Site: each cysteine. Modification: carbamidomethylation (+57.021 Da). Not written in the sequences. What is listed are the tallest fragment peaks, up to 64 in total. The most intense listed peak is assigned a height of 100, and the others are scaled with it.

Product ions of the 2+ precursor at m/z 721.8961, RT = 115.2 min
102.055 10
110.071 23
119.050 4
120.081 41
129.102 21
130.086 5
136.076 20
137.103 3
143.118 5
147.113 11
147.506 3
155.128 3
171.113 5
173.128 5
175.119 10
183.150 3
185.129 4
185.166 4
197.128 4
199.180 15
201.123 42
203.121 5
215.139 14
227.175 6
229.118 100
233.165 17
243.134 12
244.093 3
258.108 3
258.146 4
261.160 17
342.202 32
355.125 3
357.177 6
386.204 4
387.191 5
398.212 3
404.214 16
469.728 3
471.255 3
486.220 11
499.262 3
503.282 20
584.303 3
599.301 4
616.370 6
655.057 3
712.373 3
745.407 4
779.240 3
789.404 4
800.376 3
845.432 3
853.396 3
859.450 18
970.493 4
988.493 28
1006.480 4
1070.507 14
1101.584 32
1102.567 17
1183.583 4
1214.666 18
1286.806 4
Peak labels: 147.113 is y1 | 404.214 is y3 | 503.282 is y4 | 616.370 is y5 | 745.407 is y6 | 859.450 is y7 | 988.493 is y8 | 1101.584 is y9 | 1214.666 is y10 | 229.118 is b2 | 342.202 is b3 | 129.102 is y1-H2O | 130.086 is y1-NH3 | 258.146 is y2-H2O | 386.204 is y3-H2O | 387.191 is y3-NH3 | 970.493 is y8-H2O | 201.123 is a2 | 199.180 is int(IL-CO) | 215.139 is int(EI-CO) | 227.175 is int(IL) | 243.134 is int(EI) | 244.093 is int(EN) | 258.108 is int(QE) | 357.177 is int(LEN) | 486.220 is int(LENE) | 102.055 is Imm-E
Possible sequences: {"VEILENEIVQEK": "very high"}
Calculated mass: 1441.7664 Da; Error: +7.8 ppm; Organism: Homo sapiens; Neutral mass: 1441.778 Da; Order taken from the database: V1-E2, Q10-E11

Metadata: Source organism: Homo sapiens. The sample was digested using trypsin. Precursors were fragmented using HCD.